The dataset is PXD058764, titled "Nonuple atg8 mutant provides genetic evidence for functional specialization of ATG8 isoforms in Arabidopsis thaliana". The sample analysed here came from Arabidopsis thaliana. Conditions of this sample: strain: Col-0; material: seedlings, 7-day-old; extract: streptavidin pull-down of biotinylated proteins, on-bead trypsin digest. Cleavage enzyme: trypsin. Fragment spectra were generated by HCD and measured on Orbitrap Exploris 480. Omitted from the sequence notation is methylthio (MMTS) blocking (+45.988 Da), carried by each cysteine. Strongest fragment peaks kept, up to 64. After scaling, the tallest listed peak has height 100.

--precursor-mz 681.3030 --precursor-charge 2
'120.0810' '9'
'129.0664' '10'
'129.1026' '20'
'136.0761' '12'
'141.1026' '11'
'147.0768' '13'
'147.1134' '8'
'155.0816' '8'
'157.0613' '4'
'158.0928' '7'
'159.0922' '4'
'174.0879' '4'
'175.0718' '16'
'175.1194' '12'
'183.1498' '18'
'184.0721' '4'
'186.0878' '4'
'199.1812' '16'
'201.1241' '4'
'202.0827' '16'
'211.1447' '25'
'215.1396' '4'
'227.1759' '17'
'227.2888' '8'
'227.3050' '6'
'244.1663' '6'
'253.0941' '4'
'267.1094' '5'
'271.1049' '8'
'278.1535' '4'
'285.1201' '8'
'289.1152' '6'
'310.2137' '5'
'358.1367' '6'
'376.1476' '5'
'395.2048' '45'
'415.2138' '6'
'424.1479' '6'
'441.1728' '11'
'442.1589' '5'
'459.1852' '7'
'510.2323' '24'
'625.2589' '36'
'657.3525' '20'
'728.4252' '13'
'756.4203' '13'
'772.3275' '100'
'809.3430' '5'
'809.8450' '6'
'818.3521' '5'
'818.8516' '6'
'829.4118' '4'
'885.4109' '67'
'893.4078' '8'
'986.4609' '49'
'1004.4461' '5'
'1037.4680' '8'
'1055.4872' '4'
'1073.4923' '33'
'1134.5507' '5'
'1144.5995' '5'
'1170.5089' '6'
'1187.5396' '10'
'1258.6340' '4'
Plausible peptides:
1. SSNSTLFDDYGR (99%)
Modified residues: none
Molecular formula: C57H84N16O23
Theoretical neutral mass: 1360.5895 Da
Error: +1.4 ppm
Intensity explained: 61%
Order not shown by the fragments: Y10-G11
Annotated peaks:
772.3275  y6
885.4109  y7
986.4609  y8
395.2048  y3
625.2589  y5
1073.4923  y9
510.2323  y4
202.0827  internal-SN
175.0718  b2
147.0768  a2
175.1194  y1
136.0761  imm Y
1187.5396  y10
120.0810  imm F
271.1049  b3-H2O
459.1852  b5-H2O
158.0928  y1-NH3
289.1152  b3
358.1367  b4-H2O
1170.5089  y10-NH3
376.1476  b4
1055.4872  y9-H2O
184.0721  internal-SN-H2O
174.0879  internal-SN-CO
215.1396  internal-TL
157.0613  b2-H2O